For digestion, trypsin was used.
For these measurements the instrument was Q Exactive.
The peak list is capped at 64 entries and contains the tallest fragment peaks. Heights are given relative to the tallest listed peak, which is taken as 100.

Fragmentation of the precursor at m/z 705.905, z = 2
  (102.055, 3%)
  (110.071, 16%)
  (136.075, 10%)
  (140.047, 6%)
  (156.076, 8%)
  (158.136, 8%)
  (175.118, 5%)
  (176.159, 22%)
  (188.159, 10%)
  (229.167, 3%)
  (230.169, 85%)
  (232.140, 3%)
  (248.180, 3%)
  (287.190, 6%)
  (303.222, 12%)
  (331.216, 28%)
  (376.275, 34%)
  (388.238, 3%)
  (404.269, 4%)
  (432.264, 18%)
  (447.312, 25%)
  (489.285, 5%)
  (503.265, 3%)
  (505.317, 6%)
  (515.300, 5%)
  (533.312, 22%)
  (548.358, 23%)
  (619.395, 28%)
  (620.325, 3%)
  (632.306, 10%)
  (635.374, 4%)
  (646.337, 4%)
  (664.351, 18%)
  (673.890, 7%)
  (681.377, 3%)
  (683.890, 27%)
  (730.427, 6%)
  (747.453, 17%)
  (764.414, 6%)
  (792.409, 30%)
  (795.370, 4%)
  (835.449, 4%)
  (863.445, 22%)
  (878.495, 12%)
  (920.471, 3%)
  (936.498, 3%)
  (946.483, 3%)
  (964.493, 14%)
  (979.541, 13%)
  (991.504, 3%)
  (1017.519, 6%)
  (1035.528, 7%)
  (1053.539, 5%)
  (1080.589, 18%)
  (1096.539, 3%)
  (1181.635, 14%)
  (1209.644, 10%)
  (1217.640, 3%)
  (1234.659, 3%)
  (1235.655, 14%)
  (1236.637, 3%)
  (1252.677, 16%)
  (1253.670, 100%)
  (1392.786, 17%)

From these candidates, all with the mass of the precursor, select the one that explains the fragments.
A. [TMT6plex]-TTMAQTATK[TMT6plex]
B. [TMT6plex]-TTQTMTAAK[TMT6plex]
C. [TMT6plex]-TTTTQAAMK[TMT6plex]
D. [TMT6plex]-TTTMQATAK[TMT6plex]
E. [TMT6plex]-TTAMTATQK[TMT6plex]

[TMT6plex]-TTTMQATAK[TMT6plex], labeled D.

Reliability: 99%
Assigned peaks: 230.169 is intact tag; 303.222 is a1; 331.216 is b1; 376.275 is y1; 404.269 is a2; 432.264 is b2; 447.312 is y2; 505.317 is a3; 515.300 is b3-H2O; 533.312 is b3; 548.358 is y3; 619.395 is y4; 646.337 is b4-H2O; 664.351 is b4; 730.427 is y5-NH3; 747.453 is y5; 764.414 is a5; 792.409 is b5; 835.449 is a6; 863.445 is b6; 878.495 is y6; 936.498 is a7; 946.483 is b7-H2O; 964.493 is b7; 979.541 is y7; 1017.519 is b8-H2O; 1035.528 is b8; 1080.589 is y8